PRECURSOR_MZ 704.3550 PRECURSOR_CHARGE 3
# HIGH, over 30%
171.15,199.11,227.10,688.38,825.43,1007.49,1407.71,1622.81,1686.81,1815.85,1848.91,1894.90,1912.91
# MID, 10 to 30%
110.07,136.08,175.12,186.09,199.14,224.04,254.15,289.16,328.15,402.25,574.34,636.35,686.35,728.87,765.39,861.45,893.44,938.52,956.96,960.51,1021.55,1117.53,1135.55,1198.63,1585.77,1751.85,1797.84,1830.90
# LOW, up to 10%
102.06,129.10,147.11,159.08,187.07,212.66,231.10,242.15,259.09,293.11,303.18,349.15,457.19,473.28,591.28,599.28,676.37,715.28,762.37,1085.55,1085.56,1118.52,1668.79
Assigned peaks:
ion	m/z
y1	175.12
y2	303.18
y3	402.25
y4	473.28
y5	574.34
y6	688.38
y7	825.43
y8	938.52
y9	1085.55
y10	1198.63
y12++	728.87
y13	1585.77
y14	1686.81
y15	1815.85
y16	1912.91
y16++	956.96
b2	199.14
y9-CH4SO	1021.55
y14-CH4SO	1622.81
y14-H2O	1668.79
y15-CH4SO	1751.85
y15-H2O	1797.84
y16-CH4SO	1848.91
y16-H2O	1894.90
a2	171.15
internal PE-CO	199.11
internal PE	227.10
internal ET	231.10
internal EE	259.09
internal PET	328.15
internal PETE	457.19
internal PETEEE	715.28
Imm-E	102.06
Imm-H	110.07
Candidates:
1) VVPETEEEIM(+15.99)LHNTAVQR [0.99]
Modified residues: oxidation on M10; Calculated monoisotopic mass: 2110.0365 Da; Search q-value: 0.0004; Protein match: Uncharacterized acyl-CoA thioester hydrolase YkhA (ykhA, P49851); Protein positions: 131-148; Species: Bacillus subtilis; Measured neutral mass: 2110.043 Da

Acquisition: Sample from Bacillus subtilis subsp. subtilis str. 168. Sample details: strain: 168. The proteins underwent trypsin digestion. Measured on Q Exactive.